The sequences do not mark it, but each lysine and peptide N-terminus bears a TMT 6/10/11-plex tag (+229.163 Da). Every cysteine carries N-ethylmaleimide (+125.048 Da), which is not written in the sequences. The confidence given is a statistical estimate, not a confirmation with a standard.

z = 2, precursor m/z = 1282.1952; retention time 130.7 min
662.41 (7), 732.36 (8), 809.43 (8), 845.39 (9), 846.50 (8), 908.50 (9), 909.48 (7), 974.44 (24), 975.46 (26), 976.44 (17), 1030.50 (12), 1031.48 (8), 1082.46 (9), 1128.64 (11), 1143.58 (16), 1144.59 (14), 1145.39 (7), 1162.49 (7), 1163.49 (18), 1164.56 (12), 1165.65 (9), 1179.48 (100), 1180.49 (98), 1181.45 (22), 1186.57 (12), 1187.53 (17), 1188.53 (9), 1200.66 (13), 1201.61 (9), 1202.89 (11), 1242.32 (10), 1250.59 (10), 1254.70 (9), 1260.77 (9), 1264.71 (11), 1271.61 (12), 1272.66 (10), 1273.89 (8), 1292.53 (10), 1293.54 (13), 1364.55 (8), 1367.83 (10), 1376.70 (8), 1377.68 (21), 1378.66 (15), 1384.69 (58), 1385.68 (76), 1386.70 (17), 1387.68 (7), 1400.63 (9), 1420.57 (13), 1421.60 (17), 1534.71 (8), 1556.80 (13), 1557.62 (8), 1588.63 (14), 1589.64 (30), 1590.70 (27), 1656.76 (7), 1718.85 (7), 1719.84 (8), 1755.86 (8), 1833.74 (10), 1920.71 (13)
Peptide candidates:
1. TLSLSGNQLGALPPQLCCLR [0.90]
Theoretical neutral mass: 2562.3501 Da
Precursor mass error: +10.0 ppm
Bonds covered: 6 of 19
Protein match: Leucine-rich repeat-containing protein 57 (Lrrc57, Q9D1G5)
Species: Mus musculus
Order not shown by the fragments: T1-Q8, P14-R20
Peaks accounted for:
662.41 7 ?
732.36 8 ?
809.43 8 ?
845.39 9 ?
846.50 8 ?
908.50 9 ?
909.48 7 ?
974.44 24 ?
975.46 26 ?
976.44 17 ?
1030.50 12 b8
1031.48 8 b8 13C
1082.46 9 y7
1128.64 11 ?
1143.58 16 b9
1144.59 14 b9 13C
1145.39 7 ?
1162.49 7 y8-NH3
1163.49 18 ?
1164.56 12 ?
1165.65 9 ?
1179.48 100 y8
1180.49 98 ?
1181.45 22 ?
1186.57 12 ?
1187.53 17 ?
1188.53 9 ?
1200.66 13 b10
1201.61 9 b10 13C
1202.89 11 ?
1242.32 10 ?
1250.59 10 ?
1254.70 9 b11-NH3
1260.77 9 ?
1264.71 11 ?
1271.61 12 b11
1272.66 10 b11 13C
1273.89 8 ?
1292.53 10 y9
1293.54 13 ?
1364.55 8 ?
1367.83 10 ?
1376.70 8 ?
1377.68 21 ?
1378.66 15 ?
1384.69 58 b12
1385.68 76 ?
1386.70 17 ?
1387.68 7 ?
1400.63 9 ?
1420.57 13 y11
1421.60 17 ?
1534.71 8 ?
1556.80 13 ?
1557.62 8 ?
1588.63 14 ?
1589.64 30 ?
1590.70 27 ?
1656.76 7 ?
1718.85 7 ?
1719.84 8 ?
1755.86 8 ?
1833.74 10 ?
1920.71 13 ?

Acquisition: The sample was obtained from Mus musculus. For digestion, trypsin was used. The fragmentation method was CID, and the measurements were made on LTQ Orbitrap Velos. The fragment scans are low resolution (about ±0.5 m/z).